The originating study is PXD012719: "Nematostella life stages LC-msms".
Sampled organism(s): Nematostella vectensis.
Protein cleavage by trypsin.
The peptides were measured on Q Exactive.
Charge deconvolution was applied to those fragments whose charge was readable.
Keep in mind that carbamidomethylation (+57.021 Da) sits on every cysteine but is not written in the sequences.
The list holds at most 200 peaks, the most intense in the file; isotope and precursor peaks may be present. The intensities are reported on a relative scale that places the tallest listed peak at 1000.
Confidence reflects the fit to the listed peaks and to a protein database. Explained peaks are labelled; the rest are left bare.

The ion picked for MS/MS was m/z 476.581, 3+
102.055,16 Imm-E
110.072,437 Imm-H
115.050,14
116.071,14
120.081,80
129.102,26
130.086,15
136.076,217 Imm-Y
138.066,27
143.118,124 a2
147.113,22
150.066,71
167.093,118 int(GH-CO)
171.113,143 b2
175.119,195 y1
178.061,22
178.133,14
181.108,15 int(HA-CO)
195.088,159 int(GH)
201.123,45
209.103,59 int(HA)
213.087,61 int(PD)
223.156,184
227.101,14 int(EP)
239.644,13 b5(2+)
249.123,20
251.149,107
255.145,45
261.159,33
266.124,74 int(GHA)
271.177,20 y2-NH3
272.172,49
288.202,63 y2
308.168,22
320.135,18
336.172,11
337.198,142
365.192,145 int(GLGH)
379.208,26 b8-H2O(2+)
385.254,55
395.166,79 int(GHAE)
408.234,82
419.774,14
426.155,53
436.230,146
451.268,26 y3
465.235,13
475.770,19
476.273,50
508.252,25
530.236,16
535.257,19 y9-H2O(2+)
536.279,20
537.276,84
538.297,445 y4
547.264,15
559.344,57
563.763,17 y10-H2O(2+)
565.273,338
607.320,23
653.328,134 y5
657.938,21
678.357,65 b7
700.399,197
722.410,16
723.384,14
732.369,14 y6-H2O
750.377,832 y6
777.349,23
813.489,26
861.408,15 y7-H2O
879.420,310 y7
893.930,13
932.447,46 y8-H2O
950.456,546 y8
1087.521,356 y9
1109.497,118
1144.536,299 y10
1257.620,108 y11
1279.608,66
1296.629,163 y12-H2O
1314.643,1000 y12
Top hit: IGLGHAEPDSYLR, confident
PTMs: none
Elemental formula: C63H98N18O20
Calculated mass: 1426.7205 Da
Intensity explained: 72%
Protein match: Uncharacterized protein (NEMVEDRAFT_v1g247874, A7SX05)
Position in protein: 205-217
Stretches of unproven order: none